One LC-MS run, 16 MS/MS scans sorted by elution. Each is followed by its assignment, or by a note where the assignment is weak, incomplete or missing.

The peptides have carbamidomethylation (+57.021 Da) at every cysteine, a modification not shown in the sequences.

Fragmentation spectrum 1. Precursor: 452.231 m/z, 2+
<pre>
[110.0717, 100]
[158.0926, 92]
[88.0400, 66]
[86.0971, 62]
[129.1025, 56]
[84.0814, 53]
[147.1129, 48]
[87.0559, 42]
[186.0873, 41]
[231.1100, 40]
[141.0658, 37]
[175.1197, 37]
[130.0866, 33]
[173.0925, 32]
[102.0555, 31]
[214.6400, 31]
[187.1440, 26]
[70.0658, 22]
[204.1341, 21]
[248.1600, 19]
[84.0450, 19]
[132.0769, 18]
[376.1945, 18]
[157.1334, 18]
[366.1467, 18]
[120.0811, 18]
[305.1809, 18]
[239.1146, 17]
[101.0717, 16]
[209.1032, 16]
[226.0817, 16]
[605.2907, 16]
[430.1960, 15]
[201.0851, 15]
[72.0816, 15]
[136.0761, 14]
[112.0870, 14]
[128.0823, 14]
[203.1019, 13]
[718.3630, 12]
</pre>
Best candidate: NALENNTK
Assignment confidence: leaning, 80%
Other possibilities: n/a
Interpreted peaks: [(84.0450, "imm E-H2O"), (84.0814, "imm K-NH3"), (86.0971, "imm L/I"), (87.0559, "a1"), (102.0555, "imm E"), (129.1025, "y1-H2O"), (130.0866, "y1-NH3"), (147.1129, "y1"), (158.0926, "a2"), (186.0873, "b2"), (248.1600, "y2"), (605.2907, "y5")]

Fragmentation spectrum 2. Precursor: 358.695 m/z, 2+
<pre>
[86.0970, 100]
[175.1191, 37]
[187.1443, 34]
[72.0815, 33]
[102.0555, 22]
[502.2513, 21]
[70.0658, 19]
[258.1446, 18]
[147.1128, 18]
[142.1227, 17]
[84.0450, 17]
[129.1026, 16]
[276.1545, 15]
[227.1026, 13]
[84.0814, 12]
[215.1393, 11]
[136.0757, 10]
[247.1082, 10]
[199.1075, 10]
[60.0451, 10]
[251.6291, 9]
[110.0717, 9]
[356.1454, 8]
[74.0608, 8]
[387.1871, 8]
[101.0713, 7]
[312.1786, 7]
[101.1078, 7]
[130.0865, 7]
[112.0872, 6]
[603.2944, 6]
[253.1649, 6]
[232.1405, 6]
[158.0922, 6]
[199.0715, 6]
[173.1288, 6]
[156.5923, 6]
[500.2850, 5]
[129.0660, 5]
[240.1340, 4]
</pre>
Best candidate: no confident match

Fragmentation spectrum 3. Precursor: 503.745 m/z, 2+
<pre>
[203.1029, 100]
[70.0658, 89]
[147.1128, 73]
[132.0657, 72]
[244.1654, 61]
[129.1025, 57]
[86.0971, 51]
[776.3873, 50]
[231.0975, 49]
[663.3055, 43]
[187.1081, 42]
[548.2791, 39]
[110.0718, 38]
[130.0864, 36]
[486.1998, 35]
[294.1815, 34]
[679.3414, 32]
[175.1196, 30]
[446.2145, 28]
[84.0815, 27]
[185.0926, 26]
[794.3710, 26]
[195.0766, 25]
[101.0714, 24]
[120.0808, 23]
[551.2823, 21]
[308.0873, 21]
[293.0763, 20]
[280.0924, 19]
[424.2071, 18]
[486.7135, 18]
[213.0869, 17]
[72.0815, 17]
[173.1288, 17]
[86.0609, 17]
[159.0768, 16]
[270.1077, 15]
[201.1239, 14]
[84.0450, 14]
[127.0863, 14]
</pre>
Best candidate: TEIEDFPR
Assignment confidence: tentative, 45%
Other possibilities: TEISQWDK, doubtful, 15%
Interpreted peaks (first sequence): [(70.0658, "imm P"), (84.0450, "imm E-H2O"), (86.0971, "imm L/I"), (120.0808, "imm F"), (175.1196, "y1"), (203.1029, "a2"), (213.0869, "b2-H2O"), (231.0975, "b2"), (663.3055, "y5"), (776.3873, "y6")]

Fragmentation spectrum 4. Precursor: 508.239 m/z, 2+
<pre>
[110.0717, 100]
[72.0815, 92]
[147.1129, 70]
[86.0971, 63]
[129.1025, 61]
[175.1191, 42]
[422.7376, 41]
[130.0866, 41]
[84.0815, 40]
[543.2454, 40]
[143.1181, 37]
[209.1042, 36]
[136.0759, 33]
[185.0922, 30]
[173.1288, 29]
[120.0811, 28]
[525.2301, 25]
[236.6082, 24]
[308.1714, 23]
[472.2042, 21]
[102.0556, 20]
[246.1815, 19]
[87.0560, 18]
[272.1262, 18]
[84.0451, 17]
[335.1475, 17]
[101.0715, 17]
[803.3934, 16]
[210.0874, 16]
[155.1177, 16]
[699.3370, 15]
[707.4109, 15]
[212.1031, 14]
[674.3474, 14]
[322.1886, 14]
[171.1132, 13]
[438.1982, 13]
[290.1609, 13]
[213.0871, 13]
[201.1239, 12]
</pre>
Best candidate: DPEEELQR
Assignment confidence: tentative, 55%
Other possibilities: n/a
Interpreted peaks: [(84.0451, "imm E-H2O"), (86.0971, "imm L/I"), (101.0715, "imm Q"), (102.0556, "imm E"), (175.1191, "y1"), (185.0922, "a2"), (213.0871, "b2"), (674.3474, "y5"), (803.3934, "y6")]

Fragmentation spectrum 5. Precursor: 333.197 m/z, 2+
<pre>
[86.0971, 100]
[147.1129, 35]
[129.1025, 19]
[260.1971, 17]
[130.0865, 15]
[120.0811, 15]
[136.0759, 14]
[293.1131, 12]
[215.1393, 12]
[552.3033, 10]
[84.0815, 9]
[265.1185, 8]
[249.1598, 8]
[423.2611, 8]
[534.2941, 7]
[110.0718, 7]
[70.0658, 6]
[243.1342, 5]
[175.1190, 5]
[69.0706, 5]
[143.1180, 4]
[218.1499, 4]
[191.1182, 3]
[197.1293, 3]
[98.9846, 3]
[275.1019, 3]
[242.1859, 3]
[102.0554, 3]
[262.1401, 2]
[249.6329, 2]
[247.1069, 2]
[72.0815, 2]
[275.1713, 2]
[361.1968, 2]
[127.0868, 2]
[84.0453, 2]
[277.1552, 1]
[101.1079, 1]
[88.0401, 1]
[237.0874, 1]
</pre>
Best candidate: none found

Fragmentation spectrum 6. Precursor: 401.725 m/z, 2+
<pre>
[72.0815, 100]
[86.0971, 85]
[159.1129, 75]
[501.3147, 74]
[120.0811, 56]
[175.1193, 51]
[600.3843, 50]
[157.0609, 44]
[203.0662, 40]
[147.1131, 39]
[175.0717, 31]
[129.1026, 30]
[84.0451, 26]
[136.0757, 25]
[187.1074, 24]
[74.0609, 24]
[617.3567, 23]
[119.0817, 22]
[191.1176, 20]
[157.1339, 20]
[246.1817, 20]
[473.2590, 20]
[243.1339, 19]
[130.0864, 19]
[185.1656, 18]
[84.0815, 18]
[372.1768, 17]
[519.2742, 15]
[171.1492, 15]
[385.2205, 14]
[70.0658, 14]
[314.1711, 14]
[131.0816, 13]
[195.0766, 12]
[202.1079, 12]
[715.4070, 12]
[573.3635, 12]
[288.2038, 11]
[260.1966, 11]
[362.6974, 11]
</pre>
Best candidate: SDVVNIR
Assignment confidence: fairly confident, 90%
Other possibilities: n/a
Backbone bonds with an ion: 5 of 6
Interpreted peaks: [(72.0815, "imm V"), (86.0971, "imm L/I"), (175.0717, "a2"), (175.1193, "y1"), (203.0662, "b2"), (288.2038, "y2"), (314.1711, "internal DVV"), (385.2205, "y3-NH3"), (501.3147, "y4"), (600.3843, "y5"), (715.4070, "y6")]

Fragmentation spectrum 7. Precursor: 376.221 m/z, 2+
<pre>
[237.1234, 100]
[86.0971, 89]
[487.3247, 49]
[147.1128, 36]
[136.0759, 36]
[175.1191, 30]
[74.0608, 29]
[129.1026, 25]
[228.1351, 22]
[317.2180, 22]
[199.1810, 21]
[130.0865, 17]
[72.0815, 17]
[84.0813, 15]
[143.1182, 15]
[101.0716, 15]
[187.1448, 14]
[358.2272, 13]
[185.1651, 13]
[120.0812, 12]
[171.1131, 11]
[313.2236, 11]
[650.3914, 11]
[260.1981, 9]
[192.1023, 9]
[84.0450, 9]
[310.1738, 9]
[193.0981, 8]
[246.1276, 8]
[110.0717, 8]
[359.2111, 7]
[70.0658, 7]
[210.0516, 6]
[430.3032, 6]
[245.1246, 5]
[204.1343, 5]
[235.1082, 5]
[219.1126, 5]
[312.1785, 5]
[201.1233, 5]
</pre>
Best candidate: TYGLVAK
Assignment confidence: fairly confident, 95%
Other possibilities: n/a
Backbone bonds with an ion: 5 of 6
Interpreted peaks: [(72.0815, "imm V"), (74.0608, "a1"), (84.0813, "imm K-NH3"), (86.0971, "imm L/I"), (129.1026, "y1-H2O"), (130.0865, "y1-NH3"), (136.0759, "imm Y"), (143.1182, "internal GL-CO"), (147.1128, "y1"), (171.1131, "internal GL"), (201.1233, "y2-NH3"), (237.1234, "a2"), (317.2180, "y3"), (430.3032, "y4"), (487.3247, "y5"), (650.3914, "y6")]

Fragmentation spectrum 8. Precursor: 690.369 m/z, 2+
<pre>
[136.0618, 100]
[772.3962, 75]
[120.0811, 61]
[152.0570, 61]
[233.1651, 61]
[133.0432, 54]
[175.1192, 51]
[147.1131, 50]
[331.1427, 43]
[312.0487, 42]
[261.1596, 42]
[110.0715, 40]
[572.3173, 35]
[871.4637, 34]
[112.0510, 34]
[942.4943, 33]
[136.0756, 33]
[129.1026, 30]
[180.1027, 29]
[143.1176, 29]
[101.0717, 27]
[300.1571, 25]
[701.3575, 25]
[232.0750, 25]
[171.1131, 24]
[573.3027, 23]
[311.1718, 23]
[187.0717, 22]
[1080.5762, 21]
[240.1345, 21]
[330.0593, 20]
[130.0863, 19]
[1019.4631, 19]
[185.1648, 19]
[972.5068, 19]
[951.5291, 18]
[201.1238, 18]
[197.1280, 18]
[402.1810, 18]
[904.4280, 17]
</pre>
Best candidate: DAIEAQGALHNIK
Assignment confidence: tentative, 60%
Other possibilities: n/a
Interpreted peaks: [(101.0717, "imm Q"), (110.0715, "imm H"), (129.1026, "y1-H2O"), (130.0863, "y1-NH3"), (147.1131, "y1"), (187.0717, "b2"), (300.1571, "b3"), (951.5291, "y9"), (1080.5762, "y10")]

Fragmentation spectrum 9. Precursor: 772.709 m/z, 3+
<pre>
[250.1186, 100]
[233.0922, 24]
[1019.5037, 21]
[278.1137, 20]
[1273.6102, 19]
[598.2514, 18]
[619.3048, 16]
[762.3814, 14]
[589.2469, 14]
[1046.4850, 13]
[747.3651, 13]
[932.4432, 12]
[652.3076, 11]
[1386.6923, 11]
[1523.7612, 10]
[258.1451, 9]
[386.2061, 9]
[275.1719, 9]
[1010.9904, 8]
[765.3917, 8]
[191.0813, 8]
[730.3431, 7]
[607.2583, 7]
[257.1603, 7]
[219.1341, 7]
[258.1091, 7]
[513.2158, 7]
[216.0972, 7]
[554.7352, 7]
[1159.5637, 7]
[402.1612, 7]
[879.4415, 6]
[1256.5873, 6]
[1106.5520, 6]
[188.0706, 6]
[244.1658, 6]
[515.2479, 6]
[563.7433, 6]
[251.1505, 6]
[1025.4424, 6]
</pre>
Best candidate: no reliable match

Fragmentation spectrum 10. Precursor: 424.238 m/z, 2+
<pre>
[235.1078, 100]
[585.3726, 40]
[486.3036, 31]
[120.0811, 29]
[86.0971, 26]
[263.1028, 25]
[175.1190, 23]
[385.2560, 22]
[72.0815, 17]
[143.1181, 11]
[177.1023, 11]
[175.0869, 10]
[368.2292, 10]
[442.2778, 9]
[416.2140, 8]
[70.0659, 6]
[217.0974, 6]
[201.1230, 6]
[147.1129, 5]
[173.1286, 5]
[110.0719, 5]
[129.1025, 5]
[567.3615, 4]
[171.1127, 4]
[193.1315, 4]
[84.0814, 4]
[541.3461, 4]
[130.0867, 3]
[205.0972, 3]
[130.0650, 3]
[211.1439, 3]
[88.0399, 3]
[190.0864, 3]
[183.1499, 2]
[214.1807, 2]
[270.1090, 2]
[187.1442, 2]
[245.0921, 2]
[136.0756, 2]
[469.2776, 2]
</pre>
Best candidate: DFVTPLR
Assignment confidence: leaning, 80%
Other possibilities: n/a
Interpreted peaks: [(70.0659, "imm P"), (72.0815, "imm V"), (86.0971, "imm L/I"), (88.0399, "a1"), (120.0811, "imm F"), (173.1286, "internal VT-CO"), (175.1190, "y1"), (183.1499, "internal PL-CO"), (201.1230, "internal VT"), (211.1439, "internal PL"), (235.1078, "a2"), (245.0921, "b2-H2O"), (263.1028, "b2"), (368.2292, "y3-NH3"), (385.2560, "y3"), (469.2776, "y4-NH3"), (486.3036, "y4"), (567.3615, "y5-H2O"), (585.3726, "y5")]

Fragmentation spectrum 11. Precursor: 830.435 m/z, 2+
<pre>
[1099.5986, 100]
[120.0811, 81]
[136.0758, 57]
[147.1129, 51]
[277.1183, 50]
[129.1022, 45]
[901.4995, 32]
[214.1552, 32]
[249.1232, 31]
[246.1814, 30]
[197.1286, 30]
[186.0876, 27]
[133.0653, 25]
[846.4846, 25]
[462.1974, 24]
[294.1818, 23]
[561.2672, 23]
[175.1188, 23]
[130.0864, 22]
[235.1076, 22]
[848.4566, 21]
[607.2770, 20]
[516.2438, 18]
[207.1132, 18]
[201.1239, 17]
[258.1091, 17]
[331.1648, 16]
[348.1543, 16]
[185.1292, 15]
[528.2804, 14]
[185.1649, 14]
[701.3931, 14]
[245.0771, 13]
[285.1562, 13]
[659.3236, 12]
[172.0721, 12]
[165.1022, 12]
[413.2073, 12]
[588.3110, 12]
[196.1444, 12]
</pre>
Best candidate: FEANVPTPSVEQTLK
Assignment confidence: fairly confident, 90%
Other possibilities: n/a
Backbone bonds with an ion: 6 of 14
Interpreted peaks: [(120.0811, "imm F"), (129.1022, "y1-H2O"), (130.0864, "y1-NH3"), (147.1129, "y1"), (186.0876, "internal AN"), (197.1286, "internal VP"), (249.1232, "a2"), (258.1091, "internal EQ"), (277.1183, "b2"), (285.1562, "internal ANV"), (348.1543, "b3"), (462.1974, "b4"), (561.2672, "b5"), (901.4995, "y8"), (1099.5986, "y10")]

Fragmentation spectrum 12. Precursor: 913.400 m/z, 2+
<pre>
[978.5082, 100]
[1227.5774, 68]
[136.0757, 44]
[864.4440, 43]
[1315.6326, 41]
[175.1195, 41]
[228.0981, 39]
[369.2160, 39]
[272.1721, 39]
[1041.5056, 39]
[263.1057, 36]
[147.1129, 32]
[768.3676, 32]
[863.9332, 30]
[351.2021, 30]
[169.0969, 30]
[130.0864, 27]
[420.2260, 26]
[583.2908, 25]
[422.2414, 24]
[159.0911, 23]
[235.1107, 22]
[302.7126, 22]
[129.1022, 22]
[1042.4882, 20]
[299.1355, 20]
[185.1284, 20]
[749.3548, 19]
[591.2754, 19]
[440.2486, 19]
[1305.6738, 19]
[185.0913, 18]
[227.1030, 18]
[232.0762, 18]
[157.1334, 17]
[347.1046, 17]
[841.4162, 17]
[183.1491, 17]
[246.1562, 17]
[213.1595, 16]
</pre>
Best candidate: ACDEGWEPIGQYCIK
Assignment confidence: fairly confident, 95%
Other possibilities: n/a
Backbone bonds with an ion: 7 of 14
Interpreted peaks: [(129.1022, "y1-H2O"), (130.0864, "y1-NH3"), (136.0757, "imm Y"), (147.1129, "y1"), (159.0911, "imm W"), (232.0762, "b2"), (347.1046, "b3"), (420.2260, "y3"), (583.2908, "y4"), (768.3676, "y6"), (864.4440, "y7-NH3"), (978.5082, "y8")]

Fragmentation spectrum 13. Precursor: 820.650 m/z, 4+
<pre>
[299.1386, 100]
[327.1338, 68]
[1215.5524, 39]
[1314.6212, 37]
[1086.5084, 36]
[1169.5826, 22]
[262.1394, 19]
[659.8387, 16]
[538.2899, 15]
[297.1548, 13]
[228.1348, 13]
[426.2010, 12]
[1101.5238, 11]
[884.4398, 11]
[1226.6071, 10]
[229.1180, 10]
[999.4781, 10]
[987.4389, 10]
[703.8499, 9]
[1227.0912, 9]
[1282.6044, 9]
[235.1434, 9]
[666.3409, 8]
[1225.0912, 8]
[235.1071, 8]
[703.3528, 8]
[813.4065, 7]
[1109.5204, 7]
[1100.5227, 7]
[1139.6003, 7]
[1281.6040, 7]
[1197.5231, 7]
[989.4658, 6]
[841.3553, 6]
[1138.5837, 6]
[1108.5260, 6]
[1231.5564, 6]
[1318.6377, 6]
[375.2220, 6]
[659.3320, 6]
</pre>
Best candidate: none found
Seems to contain ions of: YYVESDAFQYIDK [z=2] - y2 262.1394, b2 327.1338, y3 375.2220, b3 426.2010, y4 538.2899, y5 666.3409, y8 999.4781, y9 1086.5084, y10 1215.5524, y11 1314.6212

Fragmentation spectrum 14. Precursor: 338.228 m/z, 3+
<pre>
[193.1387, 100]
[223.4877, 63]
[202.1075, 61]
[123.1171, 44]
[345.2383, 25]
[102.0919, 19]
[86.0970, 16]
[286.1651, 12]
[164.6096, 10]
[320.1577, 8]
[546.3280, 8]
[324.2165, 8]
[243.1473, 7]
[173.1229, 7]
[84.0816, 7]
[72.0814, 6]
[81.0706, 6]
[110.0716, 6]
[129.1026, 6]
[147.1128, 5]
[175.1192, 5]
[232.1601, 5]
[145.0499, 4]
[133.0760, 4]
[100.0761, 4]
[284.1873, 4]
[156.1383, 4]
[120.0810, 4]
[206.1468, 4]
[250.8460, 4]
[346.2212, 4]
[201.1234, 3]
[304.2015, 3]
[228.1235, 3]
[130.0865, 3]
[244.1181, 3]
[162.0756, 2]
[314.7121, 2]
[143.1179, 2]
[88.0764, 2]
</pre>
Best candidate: not identified

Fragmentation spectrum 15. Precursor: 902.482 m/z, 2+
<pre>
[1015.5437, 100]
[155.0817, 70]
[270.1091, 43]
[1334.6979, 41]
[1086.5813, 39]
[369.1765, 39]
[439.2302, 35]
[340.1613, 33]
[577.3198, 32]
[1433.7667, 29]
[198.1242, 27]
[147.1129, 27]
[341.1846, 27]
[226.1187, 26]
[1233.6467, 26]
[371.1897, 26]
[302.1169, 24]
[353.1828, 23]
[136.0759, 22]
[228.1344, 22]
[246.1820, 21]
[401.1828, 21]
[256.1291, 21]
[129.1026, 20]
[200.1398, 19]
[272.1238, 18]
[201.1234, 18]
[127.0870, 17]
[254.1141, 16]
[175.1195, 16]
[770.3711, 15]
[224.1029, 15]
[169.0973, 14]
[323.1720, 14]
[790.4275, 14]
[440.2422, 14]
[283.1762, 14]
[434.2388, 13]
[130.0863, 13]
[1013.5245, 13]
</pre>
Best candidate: not identified

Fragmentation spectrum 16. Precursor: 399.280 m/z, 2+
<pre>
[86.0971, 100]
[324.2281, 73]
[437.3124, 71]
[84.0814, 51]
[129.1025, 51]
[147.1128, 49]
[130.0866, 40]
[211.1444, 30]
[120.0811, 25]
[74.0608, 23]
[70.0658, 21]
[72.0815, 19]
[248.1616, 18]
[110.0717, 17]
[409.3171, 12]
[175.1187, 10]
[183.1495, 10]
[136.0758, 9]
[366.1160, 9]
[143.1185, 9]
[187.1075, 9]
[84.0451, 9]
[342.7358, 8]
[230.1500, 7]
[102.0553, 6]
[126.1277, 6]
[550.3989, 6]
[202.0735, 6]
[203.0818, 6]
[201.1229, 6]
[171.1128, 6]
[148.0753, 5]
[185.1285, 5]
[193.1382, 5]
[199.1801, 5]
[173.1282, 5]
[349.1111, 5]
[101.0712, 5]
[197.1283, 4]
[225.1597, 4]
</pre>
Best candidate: unknown

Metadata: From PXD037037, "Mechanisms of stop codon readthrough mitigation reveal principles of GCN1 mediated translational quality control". Species listed for the study: Caenorhabditis elegans and Homo sapiens. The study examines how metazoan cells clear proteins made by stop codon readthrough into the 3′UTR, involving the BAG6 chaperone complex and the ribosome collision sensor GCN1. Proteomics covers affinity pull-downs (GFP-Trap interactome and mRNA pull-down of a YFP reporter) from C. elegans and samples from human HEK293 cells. The enzyme used for digestion was trypsin. Acquisition details: instrument Q Exactive HF, fragmentation HCD.